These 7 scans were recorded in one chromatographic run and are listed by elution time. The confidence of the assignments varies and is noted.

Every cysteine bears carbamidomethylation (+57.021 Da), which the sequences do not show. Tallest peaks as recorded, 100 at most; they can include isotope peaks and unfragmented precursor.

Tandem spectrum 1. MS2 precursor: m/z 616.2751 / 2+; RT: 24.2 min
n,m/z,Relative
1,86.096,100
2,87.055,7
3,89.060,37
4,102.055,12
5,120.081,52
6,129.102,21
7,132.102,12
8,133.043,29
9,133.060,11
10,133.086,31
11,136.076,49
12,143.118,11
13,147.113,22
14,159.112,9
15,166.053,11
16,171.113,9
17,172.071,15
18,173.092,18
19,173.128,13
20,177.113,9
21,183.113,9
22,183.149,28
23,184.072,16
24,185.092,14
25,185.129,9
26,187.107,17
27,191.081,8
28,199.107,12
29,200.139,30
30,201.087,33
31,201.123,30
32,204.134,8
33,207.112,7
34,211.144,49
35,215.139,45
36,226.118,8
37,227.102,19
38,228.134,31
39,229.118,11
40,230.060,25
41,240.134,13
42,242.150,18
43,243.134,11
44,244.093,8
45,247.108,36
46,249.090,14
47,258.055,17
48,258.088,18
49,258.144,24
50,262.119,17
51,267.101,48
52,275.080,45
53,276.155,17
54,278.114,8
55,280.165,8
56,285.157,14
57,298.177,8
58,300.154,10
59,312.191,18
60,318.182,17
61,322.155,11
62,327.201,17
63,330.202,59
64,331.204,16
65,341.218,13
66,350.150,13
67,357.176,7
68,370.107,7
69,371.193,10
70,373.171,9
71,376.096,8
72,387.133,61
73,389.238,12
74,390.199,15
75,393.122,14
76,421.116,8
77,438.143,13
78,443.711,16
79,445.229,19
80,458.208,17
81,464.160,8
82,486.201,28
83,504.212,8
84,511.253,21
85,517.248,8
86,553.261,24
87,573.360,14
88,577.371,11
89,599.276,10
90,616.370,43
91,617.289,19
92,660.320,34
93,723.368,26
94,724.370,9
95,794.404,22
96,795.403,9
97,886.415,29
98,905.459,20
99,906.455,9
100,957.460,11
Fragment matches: 86.096 = imm L/I, 87.055 = imm N, 102.055 = imm E, 129.102 = y1-18, 133.043 = a1, 136.076 = imm Y, 147.113 = y1, 242.150 = internal AGI, 258.055 = b2-17, 258.144 = y2-18, 275.080 = b2, 276.155 = y2, 373.171 = y3-17, 390.199 = y3, 421.116 = b3-17, 438.143 = b3, 553.261 = y4, 723.368 = y6, 724.370 = y6 iso1, 794.404 = y7, 795.403 = y7 iso1, 957.460 = y8
Peptide call: CNYAGIYNEK (confidence 99%)

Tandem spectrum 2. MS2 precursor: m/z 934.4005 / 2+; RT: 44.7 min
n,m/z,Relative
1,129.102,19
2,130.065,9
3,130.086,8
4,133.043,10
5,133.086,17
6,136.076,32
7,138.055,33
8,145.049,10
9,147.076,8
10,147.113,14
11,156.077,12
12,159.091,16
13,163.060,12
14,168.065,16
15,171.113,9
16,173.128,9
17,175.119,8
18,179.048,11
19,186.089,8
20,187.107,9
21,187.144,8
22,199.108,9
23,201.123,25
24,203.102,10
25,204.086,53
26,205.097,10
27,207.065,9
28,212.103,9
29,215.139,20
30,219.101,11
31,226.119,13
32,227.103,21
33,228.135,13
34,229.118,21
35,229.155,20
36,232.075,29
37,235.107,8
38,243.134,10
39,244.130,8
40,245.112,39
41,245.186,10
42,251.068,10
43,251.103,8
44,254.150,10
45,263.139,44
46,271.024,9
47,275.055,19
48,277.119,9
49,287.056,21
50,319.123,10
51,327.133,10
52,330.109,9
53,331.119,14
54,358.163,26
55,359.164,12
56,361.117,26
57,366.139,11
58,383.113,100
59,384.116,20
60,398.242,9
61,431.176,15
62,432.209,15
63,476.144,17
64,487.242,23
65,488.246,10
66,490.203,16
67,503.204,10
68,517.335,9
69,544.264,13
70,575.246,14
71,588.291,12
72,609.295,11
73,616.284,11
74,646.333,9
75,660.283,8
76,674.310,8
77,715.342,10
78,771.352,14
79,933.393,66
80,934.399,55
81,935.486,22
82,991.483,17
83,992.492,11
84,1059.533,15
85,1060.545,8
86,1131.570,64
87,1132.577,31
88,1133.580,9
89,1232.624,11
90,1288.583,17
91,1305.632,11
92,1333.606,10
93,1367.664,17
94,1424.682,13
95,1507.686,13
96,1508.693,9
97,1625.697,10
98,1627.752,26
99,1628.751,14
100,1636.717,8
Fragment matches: 129.102 = y1-18, 130.086 = y1-17, 133.043 = a1, 147.113 = y1, 229.155 = y2-17, 232.075 = b2, 361.117 = b3, 476.144 = b4, 517.335 = y5, 934.399 = parent^2+, 1131.570 = y10, 1132.577 = y10 iso1, 1133.580 = y10 iso2, 1232.624 = y11, 1507.686 = y13, 1508.693 = y13 iso1, 1636.717 = y14
Peptide call: CAEDCTPECLDASLVK (confidence 99%)

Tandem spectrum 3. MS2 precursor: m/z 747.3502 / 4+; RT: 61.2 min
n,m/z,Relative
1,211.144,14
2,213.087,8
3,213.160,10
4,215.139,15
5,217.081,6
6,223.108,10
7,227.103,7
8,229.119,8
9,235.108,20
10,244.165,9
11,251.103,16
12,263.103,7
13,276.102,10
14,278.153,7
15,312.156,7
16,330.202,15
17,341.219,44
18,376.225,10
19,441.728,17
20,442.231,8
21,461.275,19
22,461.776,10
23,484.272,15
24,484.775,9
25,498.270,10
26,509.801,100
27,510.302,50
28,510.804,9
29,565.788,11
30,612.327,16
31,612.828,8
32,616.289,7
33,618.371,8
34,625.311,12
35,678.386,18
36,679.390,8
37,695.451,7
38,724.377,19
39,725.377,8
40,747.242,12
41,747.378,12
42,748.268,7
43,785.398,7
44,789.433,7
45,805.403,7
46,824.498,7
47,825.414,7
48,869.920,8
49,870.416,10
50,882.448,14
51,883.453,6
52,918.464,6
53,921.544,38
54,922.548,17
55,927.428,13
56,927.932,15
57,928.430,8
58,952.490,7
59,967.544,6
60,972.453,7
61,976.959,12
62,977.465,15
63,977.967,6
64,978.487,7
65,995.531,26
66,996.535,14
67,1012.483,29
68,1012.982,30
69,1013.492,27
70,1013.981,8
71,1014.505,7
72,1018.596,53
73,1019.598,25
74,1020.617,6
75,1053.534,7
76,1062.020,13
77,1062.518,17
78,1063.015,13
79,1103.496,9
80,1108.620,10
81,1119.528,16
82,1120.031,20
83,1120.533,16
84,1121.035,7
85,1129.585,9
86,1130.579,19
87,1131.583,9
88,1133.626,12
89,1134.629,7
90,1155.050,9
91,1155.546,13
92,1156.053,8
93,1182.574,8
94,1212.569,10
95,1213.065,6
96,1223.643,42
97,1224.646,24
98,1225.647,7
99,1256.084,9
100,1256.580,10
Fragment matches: 215.139 = b2, 278.153 = y2, 312.156 = b3-18, 618.371 = y5, 869.920 = y13^2+, 870.416 = y13^2+ iso1, 927.428 = y14^2+, 927.932 = y14^2+ iso1, 928.430 = y14^2+ iso2, 976.959 = y15^2+, 977.465 = y15^2+ iso1, 977.967 = y15^2+ iso2, 1012.483 = y16^2+, 1012.982 = y16^2+ iso1, 1013.492 = y16^2+ iso2, 1062.020 = y17^2+, 1062.518 = y17^2+ iso1, 1063.015 = y17^2+ iso2, 1119.528 = y18^2+, 1120.031 = y18^2+ iso1, 1120.533 = y18^2+ iso2, 1121.035 = y18^2+ iso3, 1155.050 = y19^2+, 1155.546 = y19^2+ iso1, 1156.053 = y19^2+ iso2
Peptide call: ITDFSNADVAVDQYHRYEEDVQLMK (confidence 90%)

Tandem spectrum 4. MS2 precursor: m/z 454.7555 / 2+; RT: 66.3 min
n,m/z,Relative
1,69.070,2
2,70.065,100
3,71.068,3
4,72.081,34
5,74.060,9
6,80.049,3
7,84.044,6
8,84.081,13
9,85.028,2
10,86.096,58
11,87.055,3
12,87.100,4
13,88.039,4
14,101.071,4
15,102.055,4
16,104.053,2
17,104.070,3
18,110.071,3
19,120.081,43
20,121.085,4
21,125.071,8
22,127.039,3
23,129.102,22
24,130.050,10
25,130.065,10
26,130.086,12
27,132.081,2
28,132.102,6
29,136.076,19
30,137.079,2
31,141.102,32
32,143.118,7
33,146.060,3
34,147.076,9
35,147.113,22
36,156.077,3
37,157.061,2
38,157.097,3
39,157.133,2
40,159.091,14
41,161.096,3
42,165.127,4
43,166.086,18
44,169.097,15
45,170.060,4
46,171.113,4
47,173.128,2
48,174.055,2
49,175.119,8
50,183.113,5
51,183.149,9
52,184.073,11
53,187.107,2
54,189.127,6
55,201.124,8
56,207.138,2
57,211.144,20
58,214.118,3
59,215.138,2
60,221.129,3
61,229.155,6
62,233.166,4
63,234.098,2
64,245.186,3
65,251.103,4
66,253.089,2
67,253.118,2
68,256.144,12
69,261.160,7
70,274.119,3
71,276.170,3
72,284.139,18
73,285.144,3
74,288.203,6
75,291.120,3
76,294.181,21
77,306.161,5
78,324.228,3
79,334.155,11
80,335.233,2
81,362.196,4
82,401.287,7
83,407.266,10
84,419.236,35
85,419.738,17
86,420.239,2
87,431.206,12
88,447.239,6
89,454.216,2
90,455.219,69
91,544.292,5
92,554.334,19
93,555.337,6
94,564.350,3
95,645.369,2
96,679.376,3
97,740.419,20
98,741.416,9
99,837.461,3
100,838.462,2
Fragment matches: 70.065 = imm P, 71.068 = imm P iso1, 84.081 = imm K-17, 86.096 = imm L/I, 87.100 = imm L/I iso1, 120.081 = imm F, 121.085 = imm F iso1, 129.102 = y1-18, 130.086 = y1-17, 141.102 = a2, 147.113 = y1, 159.091 = imm W, 169.097 = b2, 233.166 = internal FL-28, 256.144 = internal PW-28, 261.160 = internal FL, 276.170 = y2-18, 284.139 = internal PW, 285.144 = internal PW iso1, 294.181 = y2, 306.161 = internal WF-28, 334.155 = internal WF, 362.196 = y5-17^2+, 407.266 = y3, 419.236 = y6^2+, 419.738 = y6^2+ iso1, 420.239 = y6^2+ iso2, 431.206 = internal PWF, 447.239 = internal WFL, 544.292 = internal PWFL, 554.334 = y4, 555.337 = y4 iso1, 740.419 = y5, 741.416 = y5 iso1, 837.461 = y6, 838.462 = y6 iso1
Peptide call: APWFLFK (confidence 99%)

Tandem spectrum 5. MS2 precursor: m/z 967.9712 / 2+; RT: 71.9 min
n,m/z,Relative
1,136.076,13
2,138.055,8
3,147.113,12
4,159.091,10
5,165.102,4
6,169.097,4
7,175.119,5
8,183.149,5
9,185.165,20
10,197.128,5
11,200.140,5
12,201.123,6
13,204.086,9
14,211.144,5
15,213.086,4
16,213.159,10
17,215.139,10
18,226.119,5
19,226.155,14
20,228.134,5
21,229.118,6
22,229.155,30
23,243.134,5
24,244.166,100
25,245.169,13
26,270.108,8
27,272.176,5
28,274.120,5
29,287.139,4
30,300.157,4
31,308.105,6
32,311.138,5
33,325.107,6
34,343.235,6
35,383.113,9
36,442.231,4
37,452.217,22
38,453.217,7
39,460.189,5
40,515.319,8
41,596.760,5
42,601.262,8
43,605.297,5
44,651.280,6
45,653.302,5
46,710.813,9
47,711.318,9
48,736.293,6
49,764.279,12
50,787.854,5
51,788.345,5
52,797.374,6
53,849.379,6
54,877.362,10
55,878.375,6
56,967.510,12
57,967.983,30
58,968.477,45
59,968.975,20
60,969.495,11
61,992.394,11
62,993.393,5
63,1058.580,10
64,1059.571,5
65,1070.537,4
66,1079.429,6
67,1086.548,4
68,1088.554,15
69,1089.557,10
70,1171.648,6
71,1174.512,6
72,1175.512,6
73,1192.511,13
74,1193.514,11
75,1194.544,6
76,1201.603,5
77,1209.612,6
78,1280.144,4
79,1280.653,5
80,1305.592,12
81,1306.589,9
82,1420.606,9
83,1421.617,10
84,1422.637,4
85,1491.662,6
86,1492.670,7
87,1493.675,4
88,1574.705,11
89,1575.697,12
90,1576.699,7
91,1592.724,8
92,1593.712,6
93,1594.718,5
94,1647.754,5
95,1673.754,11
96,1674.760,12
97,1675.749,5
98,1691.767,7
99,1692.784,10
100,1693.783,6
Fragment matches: 147.113 = y1, 226.155 = y2-18, 244.166 = y2, 245.169 = y2 iso1, 300.157 = internal IDA, 308.105 = b2, 343.235 = y3, 515.319 = y5, 596.760 = b10^2+, 653.302 = b11^2+, 710.813 = b12^2+, 711.318 = b12^2+ iso1, 764.279 = b6, 787.854 = b14-18^2+, 877.362 = b7, 992.394 = b8, 993.393 = b8 iso1, 1058.580 = y10, 1079.429 = b9, 1171.648 = y11, 1174.512 = b10-18, 1175.512 = b10-18 iso1, 1192.511 = b10, 1193.514 = b10 iso1, 1305.592 = b11, 1306.589 = b11 iso1, 1420.606 = b12, 1421.617 = b12 iso1, 1491.662 = b13, 1492.670 = b13 iso1, 1493.675 = b13 iso2, 1574.705 = b14-18, 1575.697 = b14-18 iso1, 1576.699 = b14-18 iso2, 1592.724 = b14, 1673.754 = b15-18, 1674.760 = b15-18 iso1, 1675.749 = b15-18 iso2, 1691.767 = b15, 1692.784 = b15 iso1, 1693.783 = b15 iso2
Peptide call: FCGFDHIDSLIDATVPK (confidence 99%)

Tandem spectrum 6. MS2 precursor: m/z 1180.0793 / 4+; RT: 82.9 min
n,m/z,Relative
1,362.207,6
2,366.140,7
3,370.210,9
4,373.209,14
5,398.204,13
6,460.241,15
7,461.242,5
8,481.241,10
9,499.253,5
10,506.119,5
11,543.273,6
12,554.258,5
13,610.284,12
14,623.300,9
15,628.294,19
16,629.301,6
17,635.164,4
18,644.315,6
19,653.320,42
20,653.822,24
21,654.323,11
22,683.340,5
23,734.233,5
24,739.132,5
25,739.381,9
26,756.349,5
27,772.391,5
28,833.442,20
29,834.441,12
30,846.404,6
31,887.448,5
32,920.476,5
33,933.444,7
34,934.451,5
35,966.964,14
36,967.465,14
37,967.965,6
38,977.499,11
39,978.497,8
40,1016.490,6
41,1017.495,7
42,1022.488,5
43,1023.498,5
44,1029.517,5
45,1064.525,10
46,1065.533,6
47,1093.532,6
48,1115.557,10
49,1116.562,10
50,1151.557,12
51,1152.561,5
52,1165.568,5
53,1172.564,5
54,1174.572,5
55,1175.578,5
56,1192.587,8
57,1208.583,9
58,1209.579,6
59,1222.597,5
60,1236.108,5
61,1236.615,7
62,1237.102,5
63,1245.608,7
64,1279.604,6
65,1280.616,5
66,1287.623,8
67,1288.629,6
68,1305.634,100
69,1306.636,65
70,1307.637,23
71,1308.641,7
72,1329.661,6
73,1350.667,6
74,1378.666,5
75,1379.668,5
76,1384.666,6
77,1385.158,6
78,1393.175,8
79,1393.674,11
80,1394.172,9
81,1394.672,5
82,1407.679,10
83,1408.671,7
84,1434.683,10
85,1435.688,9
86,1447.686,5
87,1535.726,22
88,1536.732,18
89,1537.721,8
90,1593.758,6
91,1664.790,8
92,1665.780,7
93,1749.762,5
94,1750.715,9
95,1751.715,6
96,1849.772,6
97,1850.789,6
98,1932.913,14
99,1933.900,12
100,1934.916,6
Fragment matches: none made
Peptide call: unknown

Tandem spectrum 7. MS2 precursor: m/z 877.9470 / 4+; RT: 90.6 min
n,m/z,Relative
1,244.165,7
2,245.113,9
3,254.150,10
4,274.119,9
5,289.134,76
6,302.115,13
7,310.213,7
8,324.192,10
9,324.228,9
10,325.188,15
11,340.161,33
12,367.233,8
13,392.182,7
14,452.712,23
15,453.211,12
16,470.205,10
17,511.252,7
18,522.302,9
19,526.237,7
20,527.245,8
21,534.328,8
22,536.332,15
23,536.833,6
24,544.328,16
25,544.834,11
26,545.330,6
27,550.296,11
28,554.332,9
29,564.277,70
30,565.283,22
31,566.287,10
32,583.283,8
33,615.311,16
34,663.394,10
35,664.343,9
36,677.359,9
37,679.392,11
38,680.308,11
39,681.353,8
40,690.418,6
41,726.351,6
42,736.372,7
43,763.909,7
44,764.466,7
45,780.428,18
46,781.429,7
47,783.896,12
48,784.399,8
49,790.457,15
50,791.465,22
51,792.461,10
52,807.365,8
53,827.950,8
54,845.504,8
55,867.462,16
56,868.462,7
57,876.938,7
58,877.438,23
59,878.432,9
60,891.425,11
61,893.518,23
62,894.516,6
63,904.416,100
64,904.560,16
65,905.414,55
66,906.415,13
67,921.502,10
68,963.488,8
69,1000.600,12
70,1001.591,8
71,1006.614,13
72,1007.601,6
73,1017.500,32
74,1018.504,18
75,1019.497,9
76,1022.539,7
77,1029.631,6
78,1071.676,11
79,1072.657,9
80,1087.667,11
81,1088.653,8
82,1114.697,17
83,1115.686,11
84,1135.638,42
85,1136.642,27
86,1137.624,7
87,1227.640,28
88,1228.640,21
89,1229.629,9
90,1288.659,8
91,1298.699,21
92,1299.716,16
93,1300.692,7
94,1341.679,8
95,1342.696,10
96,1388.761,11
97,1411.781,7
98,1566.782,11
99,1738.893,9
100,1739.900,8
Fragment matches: 310.213 = b3-18, 324.228 = internal PIL, 325.188 = internal NPI, 340.161 = y5^2+, 392.182 = internal YID, 452.712 = y7^2+, 453.211 = internal ESHV, 526.237 = internal WPQN, 550.296 = internal PQNPI, 564.277 = y4, 565.283 = y4 iso1, 566.287 = y4 iso2, 681.353 = b6, 763.909 = b13^2+, 780.428 = b7, 781.429 = b7 iso1, 783.896 = y13^2+, 784.399 = y13^2+ iso1, 807.365 = y6, 893.518 = b8, 894.516 = b8 iso1, 904.416 = y7, 905.414 = y7 iso1, 906.415 = y7 iso2, 1017.500 = y8, 1018.504 = y8 iso1, 1135.638 = b10, 1136.642 = b10 iso1, 1227.640 = y10, 1228.640 = y10 iso1, 1298.699 = b11, 1341.679 = y11, 1342.696 = b23-18^2+, 1411.781 = b12, 1566.782 = y13, 1738.893 = b15-18, 1739.900 = b15-18 iso1
Peptide call: TILESHVILEYIDETWPQNPILPQDPYER (confidence 99%)

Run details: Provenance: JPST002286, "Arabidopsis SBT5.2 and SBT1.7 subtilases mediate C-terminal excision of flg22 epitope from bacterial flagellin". The study sought Arabidopsis apoplastic proteases that cleave bacterial flagellin at the C-terminus of the flg22 epitope. Proteins secreted into submerged culture medium were separated by native two-dimensional electrophoresis, active gel pieces were found with a fluorescence-quenching substrate and identified by in-gel digestion proteomics. Flagellin digests made with medium from wild-type and subtilase mutant plants were compared, and the leaf apoplast proteome was compared with the submerged culture medium proteome. Recorded for this sample: organism: Arabidopsis thaliana; strain: Columbia; material: leaf apoplastic fluid; genotype: wild type; extract: Lys-C/trypsin digest. The enzyme used for digestion was trypsin. Recorded with HCD fragmentation (instrument: Q Exactive).